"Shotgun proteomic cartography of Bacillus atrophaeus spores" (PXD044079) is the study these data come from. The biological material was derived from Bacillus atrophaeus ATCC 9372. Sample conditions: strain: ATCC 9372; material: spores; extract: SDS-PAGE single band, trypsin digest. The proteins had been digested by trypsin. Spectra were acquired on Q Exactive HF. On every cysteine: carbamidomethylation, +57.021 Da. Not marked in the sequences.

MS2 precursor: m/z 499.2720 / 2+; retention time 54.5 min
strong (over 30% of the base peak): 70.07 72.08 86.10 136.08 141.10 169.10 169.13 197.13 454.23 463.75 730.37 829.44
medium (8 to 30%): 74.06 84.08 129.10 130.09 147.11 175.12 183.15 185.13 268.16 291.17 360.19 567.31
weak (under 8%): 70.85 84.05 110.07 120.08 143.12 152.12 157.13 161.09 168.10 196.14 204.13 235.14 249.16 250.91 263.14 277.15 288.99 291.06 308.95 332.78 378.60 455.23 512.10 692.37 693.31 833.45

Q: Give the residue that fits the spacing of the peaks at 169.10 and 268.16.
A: Observed difference: 99.06. Matching residue: valine (V). Residue mass: 99.07.

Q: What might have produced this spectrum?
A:
1. APVYIYGSK (confidence 99%)

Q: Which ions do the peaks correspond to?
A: Imm-P at 70.07 | Imm-V at 72.08 | Imm-K-NH3 at 84.08 | Imm-L/I at 86.10 | y1-H2O+ at 129.10 | y1-NH3+ at 130.09 | Imm-Y at 136.08 | a2+ at 141.10 | y1+ at 147.11 | b2+ at 169.10 | internal PV-CO at 169.13 | internal PV at 197.13 | internal VY-CO at 235.14 | internal YI-CO at 249.16 | internal VY at 263.14 | b3+ at 268.16 | internal YI at 277.15 | y3+ at 291.17 | internal PVY at 360.19 | y4+ at 454.23 | y8++ at 463.75 | y5+ at 567.31 | y6+ at 730.37 | y7+ at 829.44

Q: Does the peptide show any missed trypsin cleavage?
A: Zero.

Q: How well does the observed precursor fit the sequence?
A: The mass error is +1.4 ppm, as the calculated m/z is 499.2713.

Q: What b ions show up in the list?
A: b2 and b3.